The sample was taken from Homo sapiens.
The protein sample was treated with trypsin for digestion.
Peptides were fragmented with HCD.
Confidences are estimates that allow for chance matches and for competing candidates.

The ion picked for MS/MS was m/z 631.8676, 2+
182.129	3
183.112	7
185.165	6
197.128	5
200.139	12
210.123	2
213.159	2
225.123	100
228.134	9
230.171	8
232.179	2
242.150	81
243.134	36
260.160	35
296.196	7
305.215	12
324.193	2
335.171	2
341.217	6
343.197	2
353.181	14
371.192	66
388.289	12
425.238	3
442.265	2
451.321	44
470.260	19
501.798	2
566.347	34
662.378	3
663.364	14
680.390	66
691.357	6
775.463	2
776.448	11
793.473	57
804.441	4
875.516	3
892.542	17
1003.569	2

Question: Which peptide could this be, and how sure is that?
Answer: (+42.01)-SLQVLNDK(+304.21)
Confidence in the match: very high, 99%

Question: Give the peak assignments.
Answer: y1+ 451.321, y2+ 566.347, y3+ 680.390, y4+ 793.473, y5+ 892.542, b2+ 243.134, b3+ 371.192, b4+ 470.260, y3-H2O+ 662.378, y3-NH3+ 663.364, y4-H2O+ 775.463, y4-NH3+ 776.448, y5-NH3+ 875.516, y6-NH3+ 1003.569, y6-H2O++ 501.798, b2-H2O+ 225.123, b3-H2O+ 353.181, a3+ 343.197, a4+ 442.265, internal VL-CO 185.165, internal QV-CO 200.139, internal VL 213.159, internal QV 228.134, internal LQ 242.150, internal LQV 341.217, tag ion 305.215

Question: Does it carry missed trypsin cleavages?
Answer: None.